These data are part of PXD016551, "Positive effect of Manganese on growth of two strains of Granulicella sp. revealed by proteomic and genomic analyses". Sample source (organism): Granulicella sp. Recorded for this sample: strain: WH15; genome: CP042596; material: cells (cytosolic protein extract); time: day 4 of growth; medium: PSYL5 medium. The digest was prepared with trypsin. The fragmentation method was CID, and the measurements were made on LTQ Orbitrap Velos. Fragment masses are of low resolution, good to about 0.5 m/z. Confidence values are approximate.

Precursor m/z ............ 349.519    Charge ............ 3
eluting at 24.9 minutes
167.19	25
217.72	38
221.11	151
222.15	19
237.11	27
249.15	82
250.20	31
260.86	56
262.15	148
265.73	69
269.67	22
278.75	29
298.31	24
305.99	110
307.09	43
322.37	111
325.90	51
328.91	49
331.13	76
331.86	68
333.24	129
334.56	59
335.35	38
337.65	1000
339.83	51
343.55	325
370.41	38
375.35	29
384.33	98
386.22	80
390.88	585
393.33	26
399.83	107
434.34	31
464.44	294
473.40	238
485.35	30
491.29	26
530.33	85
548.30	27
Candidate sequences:
#1 TFHIGGTASR (99%)
Modifications: none
Molecular formula: C45H71N15O14
Theoretical neutral mass: 1045.5305 Da
Backbone bonds with an ion: 8 of 9
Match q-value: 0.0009
Neutral mass: 1045.535 Da
Annotation:
m/z 221.11: a2
m/z 249.15: b2
m/z 262.15: y2
m/z 278.75: b5^2
m/z 322.37: y7-H2O^2
m/z 333.24: y3
m/z 343.55: precursor-H2O^3
m/z 384.33: b8-H2O^2
m/z 386.22: b3
m/z 390.88: y8-H2O^2
m/z 393.33: b8^2
m/z 399.83: y8^2
m/z 434.34: y4
m/z 464.44: y9-H2O^2
m/z 473.40: y9^2
m/z 491.29: y5
m/z 530.33: y6-H2O
m/z 548.30: y6